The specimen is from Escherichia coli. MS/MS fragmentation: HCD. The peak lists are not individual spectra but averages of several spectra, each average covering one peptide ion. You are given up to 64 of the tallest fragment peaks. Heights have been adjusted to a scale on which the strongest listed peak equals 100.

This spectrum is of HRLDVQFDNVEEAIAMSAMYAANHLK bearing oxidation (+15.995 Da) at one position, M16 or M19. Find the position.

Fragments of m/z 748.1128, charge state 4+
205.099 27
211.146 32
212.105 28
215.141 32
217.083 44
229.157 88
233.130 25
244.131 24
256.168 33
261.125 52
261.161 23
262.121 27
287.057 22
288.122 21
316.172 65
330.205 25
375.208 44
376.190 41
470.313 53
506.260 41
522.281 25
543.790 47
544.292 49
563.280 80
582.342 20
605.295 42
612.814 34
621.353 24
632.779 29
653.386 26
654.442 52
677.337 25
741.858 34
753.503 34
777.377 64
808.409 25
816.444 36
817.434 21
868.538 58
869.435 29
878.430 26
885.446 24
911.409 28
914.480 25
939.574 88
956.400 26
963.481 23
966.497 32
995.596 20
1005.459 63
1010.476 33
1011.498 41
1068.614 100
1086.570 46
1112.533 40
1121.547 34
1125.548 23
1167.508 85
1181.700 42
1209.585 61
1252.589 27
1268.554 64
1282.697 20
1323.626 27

M19 bears the modification, and the peptide is HRLDVQFDNVEEAIAMSAM[+15.9949]YAANHLK. y8 at 963.481 and y10 at 1121.547: consistent with M19, not with M16.

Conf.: 98%
Identified fragments: 256.168: internal AIA | 316.172: internal IAM | 375.208: b6++ | 506.260: b8++ | 522.281: b4 | 563.280: b9++ | 582.342: y5 | 612.814: b10++ | 621.353: b5 | 677.337: b11++ | 741.858: b12++ | 777.377: b13++ | 816.444: y7 | 817.434: y7 iso1 | 869.435: b15++ | 963.481: y8 | 1011.498: b8 | 1121.547: y10 | 1125.548: b9 | 1252.589: y11 | 1323.626: y12